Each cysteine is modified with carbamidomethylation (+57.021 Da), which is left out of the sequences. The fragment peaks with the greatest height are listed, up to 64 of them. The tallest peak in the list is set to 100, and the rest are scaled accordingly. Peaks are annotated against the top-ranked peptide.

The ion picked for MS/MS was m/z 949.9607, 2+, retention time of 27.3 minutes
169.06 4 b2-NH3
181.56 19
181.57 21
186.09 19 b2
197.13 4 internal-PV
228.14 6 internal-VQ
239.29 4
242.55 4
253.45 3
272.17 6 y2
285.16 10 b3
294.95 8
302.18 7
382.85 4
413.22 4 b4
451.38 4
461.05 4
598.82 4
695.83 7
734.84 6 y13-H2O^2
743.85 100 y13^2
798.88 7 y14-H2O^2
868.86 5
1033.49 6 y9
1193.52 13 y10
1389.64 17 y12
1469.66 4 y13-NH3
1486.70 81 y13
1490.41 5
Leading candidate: ANVQPPVCSSENSSK(+42.01)PR (prob. 90%)
Chemical formula: C77H127N25O29S
Precursor error: +6.1 ppm
Explained intensity: 75%
Bonds covered: 7 of 16
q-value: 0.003
Protein match: Glucan endo-1,3-beta-D-glucosidase 2 (ACF2, Q12168)
Residues: 31-47
Species: Saccharomyces cerevisiae
Observed mass: 1897.907 Da

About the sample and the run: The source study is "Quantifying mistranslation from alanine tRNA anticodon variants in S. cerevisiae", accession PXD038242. Species of origin: Saccharomyces cerevisiae. Experimental condition: material: cells; medium: medium lacking leucine and uracil. The protein sample was treated with trypsin for digestion. The instrument in this experiment was Orbitrap Eclipse; ions were fragmented by HCD.